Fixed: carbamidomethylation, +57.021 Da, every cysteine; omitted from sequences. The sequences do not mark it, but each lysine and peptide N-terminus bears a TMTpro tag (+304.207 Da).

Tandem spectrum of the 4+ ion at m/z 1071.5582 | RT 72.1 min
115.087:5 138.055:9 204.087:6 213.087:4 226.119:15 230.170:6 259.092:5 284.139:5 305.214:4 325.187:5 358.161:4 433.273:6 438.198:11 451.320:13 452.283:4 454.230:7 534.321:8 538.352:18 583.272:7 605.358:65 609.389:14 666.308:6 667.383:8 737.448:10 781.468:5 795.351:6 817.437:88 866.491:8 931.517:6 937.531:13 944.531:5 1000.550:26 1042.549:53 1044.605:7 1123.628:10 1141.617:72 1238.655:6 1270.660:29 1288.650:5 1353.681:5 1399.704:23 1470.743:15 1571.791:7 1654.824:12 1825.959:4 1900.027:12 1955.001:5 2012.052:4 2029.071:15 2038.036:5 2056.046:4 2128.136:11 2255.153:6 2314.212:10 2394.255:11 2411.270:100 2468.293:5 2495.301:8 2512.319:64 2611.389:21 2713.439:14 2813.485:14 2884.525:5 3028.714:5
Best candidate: QTAPDPQVEEATTVTPWVENKDDSVAEQASK (high, 99%)
Bonds covered: 26 of 30
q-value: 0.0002
Stretches of unproven order: P4-D5, P6-Q7, N20-K21, S24-V25
What each peak is: 2411.270 y16, 817.437 b5, 1141.617 b8, 605.358 b3, 2512.319 y17, 1042.549 b7, 1270.660 b9, 1399.704 b10, 2611.389 y18, 538.352 y2, 226.119 internal-PQ, 1470.743 b11, 2029.071 y13, 2813.485 y20, 609.389 y3, 937.531 y6, 451.320 y1, 1654.824 b13-H2O, 1900.027 y12, 2394.255 y16-NH3, 2128.136 y14, 438.198 internal-PDPQ, 1123.628 y8, 2314.212 y15, 737.448 y4, 534.321 b2, 866.491 y5, 2495.301 y17-NH3, 1571.791 b12, 454.230 internal-PQVE, 583.272 internal-PQVEE, 1238.655 y9, 666.308 internal-PDPQVE, 433.273 b1, 2255.153 b18, 325.187 internal-PQV, 259.092 internal-EE, 2884.525 y21, 284.139 internal-PW, 1353.681 y10, 2012.052 y13-NH3, 358.161 internal-VEE, 213.087 internal-PD, 305.214 whole tag

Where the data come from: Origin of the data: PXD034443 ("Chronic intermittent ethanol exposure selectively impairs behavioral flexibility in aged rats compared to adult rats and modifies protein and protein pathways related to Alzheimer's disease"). Taxonomy: Rattus norvegicus. Protease: trypsin. Acquisition instrument: Q Exactive HF.